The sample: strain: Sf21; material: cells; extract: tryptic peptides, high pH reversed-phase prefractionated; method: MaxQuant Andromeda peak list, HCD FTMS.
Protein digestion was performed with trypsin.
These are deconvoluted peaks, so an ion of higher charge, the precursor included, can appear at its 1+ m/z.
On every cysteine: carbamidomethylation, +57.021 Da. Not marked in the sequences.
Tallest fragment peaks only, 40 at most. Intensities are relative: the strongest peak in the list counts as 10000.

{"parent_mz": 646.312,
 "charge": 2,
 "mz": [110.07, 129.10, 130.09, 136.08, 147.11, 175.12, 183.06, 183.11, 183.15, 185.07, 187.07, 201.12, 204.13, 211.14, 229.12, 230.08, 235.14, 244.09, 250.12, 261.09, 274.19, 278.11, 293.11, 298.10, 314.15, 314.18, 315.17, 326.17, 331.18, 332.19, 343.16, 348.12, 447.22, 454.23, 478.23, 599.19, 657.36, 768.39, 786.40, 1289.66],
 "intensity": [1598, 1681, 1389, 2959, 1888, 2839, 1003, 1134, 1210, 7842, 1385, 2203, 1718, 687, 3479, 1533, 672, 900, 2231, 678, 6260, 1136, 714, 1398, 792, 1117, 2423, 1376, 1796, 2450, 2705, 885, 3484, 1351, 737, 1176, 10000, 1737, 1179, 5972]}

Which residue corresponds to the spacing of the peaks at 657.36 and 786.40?
The spacing of 129.04 matches glutamate (E), whose residue mass is 129.04.

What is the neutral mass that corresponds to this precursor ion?
1290.609 Da, which is the difference m/z − 1.00728 multiplied by 2.

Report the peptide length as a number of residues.
Peptide length = 11 residues.

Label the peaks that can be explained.
y1-H2O 129.10, y1-NH3 130.09, imm Y 136.08, y1 147.11, int. PI-CO 183.15, a2 201.12, y2 204.13, int. PI 211.14, b2 229.12, int. DN 230.08, int. DQ 244.09, int. NY-CO 250.12, int. NY 278.11, int. YE 293.11, y3-H2O 314.18, a3 315.17, int. PID 326.17, y3 332.19, b3 343.16, y4 447.22, int. PIDQ 454.23, y6 657.36, y7-H2O 768.39, y7 786.40

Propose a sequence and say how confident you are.
LDNYEPIDQGK (confident)

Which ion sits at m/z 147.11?
Ion y1 is the peak at m/z 147.11: the last residue (K), charge 1+.

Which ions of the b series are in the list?
b2 and b3.

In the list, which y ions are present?
y1, y2, y3, y4, y6 and y7.

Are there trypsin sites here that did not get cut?
Missed cleavages: none.